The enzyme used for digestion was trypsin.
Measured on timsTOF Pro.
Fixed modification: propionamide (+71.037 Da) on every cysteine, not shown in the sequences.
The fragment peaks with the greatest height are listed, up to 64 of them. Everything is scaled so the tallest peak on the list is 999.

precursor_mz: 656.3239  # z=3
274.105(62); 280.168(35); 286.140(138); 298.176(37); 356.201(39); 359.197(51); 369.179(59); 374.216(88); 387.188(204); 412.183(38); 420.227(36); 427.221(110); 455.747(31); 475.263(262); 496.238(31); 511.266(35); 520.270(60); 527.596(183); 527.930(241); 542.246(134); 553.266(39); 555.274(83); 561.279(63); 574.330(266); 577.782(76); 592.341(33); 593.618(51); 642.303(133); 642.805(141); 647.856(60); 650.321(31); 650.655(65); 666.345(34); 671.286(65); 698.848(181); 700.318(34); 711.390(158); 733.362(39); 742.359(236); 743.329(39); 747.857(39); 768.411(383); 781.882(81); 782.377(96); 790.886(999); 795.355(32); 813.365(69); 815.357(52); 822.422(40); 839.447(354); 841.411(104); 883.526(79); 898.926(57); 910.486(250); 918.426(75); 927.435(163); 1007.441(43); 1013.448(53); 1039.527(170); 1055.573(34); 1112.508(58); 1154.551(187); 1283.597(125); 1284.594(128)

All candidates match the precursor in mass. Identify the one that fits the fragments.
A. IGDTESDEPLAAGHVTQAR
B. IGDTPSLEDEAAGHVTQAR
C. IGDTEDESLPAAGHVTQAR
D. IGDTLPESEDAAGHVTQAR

Option: B; peptide: IGDTPSLEDEAAGHVTQAR. Match counts for b and y ions: 16 for A, 24 for B, 16 for C and 18 for D.

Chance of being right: 0.99
Peak annotations: 274.105 is int GDT, 280.168 is int PSL-H2O, 286.140 is b3, 298.176 is int PSL, 356.201 is y6^2, 369.179 is b4-H2O, 374.216 is y3, 387.188 is b4, 420.227 is y8^2, 427.221 is int PSLE, 455.747 is y9^2, 475.263 is y4, 511.266 is y10-H2O^2, 520.270 is y10^2, 542.246 is int PSLED, 553.266 is b6-H2O, 561.279 is y16^3, 574.330 is y5, 577.782 is y11^2, 642.303 is y12^2, 642.805 is y12^2 iso1, 650.321 is precursor-H2O^3, 650.655 is precursor-H2O^3 iso1, 666.345 is b7-H2O, 671.286 is int PSLEDE, 698.848 is y13^2, 711.390 is y6, 733.362 is y14-H2O^2, 742.359 is y14^2, 768.411 is y7, 781.882 is y15-H2O^2, 782.377 is y15-NH3^2, 790.886 is y15^2, 822.422 is y8-NH3, 839.447 is y8, 841.411 is y16^2, 898.926 is y17^2, 910.486 is y9, 918.426 is y18-H2O^2, 927.435 is y18^2, 1039.527 is y10, 1154.551 is y11, 1283.597 is y12, 1284.594 is y12 iso1